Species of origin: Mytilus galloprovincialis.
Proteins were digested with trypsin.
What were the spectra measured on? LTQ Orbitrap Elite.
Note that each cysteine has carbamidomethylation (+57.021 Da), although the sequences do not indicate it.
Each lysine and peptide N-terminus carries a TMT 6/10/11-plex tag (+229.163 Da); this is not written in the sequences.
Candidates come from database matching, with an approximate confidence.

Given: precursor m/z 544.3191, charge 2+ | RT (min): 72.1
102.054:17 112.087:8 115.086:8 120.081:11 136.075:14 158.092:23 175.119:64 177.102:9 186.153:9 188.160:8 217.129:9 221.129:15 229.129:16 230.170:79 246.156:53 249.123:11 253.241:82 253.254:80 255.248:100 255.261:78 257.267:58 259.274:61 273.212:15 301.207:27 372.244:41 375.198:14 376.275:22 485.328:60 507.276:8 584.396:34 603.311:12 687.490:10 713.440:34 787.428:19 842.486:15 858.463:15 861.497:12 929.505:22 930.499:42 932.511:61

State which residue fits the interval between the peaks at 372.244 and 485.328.
gap=113.084; residue=leucine or isoleucine (L/I); residue mass=113.084

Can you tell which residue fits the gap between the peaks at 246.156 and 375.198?
The observed gap, 129.042, agrees with the residue mass of glutamate (E), 129.043.

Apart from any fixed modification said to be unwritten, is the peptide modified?
None.

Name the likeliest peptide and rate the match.
* AAIVEEAR (high, 99%)

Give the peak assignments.
102.054 (imm(E)); 112.087 (imm(R-NH3)); 158.092 (y1-NH3); 175.119 (y1); 229.129 (y2-NH3); 230.170 (whole tag); 246.156 (y2); 273.212 (a1); 301.207 (b1); 372.244 (b2); 375.198 (y3); 485.328 (b3); 584.396 (b4); 603.311 (y5); 713.440 (b5); 787.428 (y7); 842.486 (b6)

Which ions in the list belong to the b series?
b1, b2, b3, b4, b5 and b6.

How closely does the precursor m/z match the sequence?
The deviation from the calculated m/z of 544.3191 is 0.0 ppm.

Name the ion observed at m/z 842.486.
You are looking at b6 at m/z 842.486, which corresponds to the first 6 residues (AAIVEE), charge 1+.

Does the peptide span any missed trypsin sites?
No missed cleavages.